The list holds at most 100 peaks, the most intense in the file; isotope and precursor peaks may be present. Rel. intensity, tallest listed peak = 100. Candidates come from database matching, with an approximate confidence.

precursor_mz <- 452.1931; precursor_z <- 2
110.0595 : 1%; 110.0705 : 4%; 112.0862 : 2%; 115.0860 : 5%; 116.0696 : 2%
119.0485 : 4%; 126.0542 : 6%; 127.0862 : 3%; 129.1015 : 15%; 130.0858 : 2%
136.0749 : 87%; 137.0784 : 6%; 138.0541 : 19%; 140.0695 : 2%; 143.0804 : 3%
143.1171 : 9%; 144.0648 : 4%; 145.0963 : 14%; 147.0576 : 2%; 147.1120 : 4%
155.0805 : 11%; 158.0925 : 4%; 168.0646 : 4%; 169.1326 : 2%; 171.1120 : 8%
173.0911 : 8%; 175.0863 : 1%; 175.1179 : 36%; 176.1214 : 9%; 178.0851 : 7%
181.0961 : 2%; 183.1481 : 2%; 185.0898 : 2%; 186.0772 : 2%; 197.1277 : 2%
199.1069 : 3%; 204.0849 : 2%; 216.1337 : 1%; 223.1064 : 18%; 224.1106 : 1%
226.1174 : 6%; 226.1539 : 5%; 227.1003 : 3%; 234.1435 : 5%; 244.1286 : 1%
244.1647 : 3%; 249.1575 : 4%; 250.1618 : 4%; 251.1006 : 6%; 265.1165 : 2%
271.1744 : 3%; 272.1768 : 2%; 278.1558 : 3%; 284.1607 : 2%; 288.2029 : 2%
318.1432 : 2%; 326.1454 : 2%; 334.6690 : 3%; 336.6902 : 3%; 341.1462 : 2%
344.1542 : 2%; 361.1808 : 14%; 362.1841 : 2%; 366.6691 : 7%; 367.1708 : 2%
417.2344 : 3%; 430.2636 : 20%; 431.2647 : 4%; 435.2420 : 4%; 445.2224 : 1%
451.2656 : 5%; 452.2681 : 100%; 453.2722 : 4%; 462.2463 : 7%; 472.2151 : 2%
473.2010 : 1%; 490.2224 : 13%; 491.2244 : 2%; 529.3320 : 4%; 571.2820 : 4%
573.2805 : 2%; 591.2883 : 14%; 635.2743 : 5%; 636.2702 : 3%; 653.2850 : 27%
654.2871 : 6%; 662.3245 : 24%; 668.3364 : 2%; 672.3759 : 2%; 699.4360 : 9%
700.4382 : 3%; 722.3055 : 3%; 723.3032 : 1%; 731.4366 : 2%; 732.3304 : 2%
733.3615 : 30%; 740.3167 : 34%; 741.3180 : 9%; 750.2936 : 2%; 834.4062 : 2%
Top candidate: YSYEGER, probability 99%
Modifications: none | Chemical formula: C39H54N10O15 | Calculated monoisotopic mass: 902.3770 Da | Error: -5.9 ppm | Intensity explained: 38% | Cleavages seen: 5 of 6 | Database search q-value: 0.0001 | Residues whose order the peaks leave open: G5-E6
Peak assignments:
y1	175.12
y3	361.18
y4	490.22
y5	653.29
y6	740.32
b2	251.10
y1-NH3	158.09
y3-NH3	344.15
y4-H2O	472.22
y4-NH3	473.20
y5-H2O	635.27
y5-H2O++	318.14
y6-H2O	722.31
a2	223.11
immonium R-NH3	112.09
immonium Y	136.07
immonium Y isotope	137.08
y1 isotope	176.12
a2 isotope	224.11
y3 isotope	362.18
y4 isotope	491.22
y5 isotope	654.29
y6-H2O isotope	723.30
y6 isotope	741.32

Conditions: The digestion used trypsin. MS2 spectra: HCD, acquired on Orbitrap Exploris 480.